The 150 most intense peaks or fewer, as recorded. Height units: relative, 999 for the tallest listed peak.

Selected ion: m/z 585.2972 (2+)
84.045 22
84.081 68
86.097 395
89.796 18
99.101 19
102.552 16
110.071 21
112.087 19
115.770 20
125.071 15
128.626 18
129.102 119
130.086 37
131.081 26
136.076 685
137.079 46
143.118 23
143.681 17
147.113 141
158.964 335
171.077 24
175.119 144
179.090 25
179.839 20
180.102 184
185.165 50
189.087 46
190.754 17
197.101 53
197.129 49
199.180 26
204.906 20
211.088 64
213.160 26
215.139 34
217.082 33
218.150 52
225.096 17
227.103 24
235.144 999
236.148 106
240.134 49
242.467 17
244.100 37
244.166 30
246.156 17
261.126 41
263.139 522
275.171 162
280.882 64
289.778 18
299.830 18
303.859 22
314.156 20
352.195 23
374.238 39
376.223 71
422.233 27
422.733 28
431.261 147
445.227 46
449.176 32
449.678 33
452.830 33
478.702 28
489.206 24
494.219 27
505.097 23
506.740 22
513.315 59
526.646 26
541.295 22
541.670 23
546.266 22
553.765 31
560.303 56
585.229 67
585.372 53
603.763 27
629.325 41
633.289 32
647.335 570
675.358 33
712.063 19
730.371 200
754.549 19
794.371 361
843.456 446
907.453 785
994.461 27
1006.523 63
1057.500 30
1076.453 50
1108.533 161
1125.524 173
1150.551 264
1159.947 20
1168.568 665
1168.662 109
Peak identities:
147.113,y1+
218.150,y2+
275.171,y3+
374.238,y4+
431.261,y5+
560.303,y6+
647.335,y7+
794.371,y8+
907.453,y9+
1006.523,y10+
263.139,b2+
376.223,b3+
129.102,y1-H2O+
130.086,y1-NH3+
629.325,y7-H2O+
730.371,y8-CH4SO+
843.456,y9-CH4SO+
445.227,y9-H2O++
235.144,a2+
185.165,int. VL-CO
189.087,int. SE-CO
213.160,int. VL
217.082,int. SE
261.126,int. LM[Oxidation]
84.045,immonium E-H2O
84.081,immonium K-NH3
86.097,immonium L/I
136.076,immonium Y
137.079,immonium Y isotope
236.148,a2+ isotope
Sequences that fit: {"YVLM[Oxidation]SEGVGAK": "99%"}
Modified residues: oxidation on M4
Elemental formula: C51H84N12O17S
Precursor error: +0.0 ppm
Share of listed intensity explained: 63%
Bond coverage: 10 of 10
Taxon: Nitrososphaera viennensis
Measured neutral mass: 1168.580 Da
Residues whose order the peaks leave open: none

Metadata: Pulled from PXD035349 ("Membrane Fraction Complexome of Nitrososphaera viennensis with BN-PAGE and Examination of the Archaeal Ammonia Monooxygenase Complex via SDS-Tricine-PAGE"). Origin (species): Nitrososphaera viennensis EN76. Recorded for this sample: strain: EN76; material: membrane fraction; medium: freshwater medium with ammonium chloride and pyruvate; setting: continuous bioreactor culture; extract: n-dodecyl-beta-D-maltoside solubilised membrane proteins, gel bands. Protease: trypsin. The mass spectrometer was Q Exactive HF. Fragment peaks have been charge-reduced to 1+ wherever their charge could be determined.